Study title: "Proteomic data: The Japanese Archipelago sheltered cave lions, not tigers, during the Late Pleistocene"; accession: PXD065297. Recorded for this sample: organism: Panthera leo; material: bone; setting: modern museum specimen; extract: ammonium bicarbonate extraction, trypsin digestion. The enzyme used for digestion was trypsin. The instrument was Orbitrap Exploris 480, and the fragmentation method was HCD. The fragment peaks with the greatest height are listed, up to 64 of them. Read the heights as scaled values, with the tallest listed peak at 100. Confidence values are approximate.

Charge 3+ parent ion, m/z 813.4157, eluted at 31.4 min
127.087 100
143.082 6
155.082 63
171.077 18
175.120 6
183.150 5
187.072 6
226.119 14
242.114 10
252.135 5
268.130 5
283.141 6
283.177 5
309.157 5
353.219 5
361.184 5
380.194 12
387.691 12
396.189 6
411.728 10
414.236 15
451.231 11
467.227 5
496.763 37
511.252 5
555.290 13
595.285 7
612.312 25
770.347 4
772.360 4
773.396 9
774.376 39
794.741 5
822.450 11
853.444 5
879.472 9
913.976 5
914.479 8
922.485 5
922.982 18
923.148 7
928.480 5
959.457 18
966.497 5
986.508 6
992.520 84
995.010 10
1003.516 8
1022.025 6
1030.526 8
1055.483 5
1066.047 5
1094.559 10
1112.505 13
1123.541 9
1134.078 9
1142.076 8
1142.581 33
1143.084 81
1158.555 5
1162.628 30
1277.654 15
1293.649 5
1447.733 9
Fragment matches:
ion	m/z
y1 +R	175.120
y5	555.290
y6 +G	612.312
y8 +PI	822.450
y8++	411.728
y9 +G	879.472
y10 +P(ox)	992.520
y10++	496.763
y12 +GL	1162.628
y19++	922.485
b2 +GP	155.082
b3 +P	252.135
b4 +G	309.157
b5 +A	380.194
b6 +A	451.231
b8 +GS	595.285
b21++	913.976
y25-NH3++	1134.078
a2	127.087
internal AA	143.082
internal P(ox)G	171.077
internal PGA	226.119
internal GSP	242.114
internal P(ox)GP	268.130
internal PGK	283.177
internal KDGL	414.236
b21++ 13C	914.479
Peptide candidates: {"GPPGAAGSPGKDGLNGLP(ox)GPIGPP(ox)GP(ox)R": "20%", "GPPGAAGSPGKDGLNGLP(ox)GPIGP(ox)P(ox)GPR": "20%"}
These differ only in where the modification sits.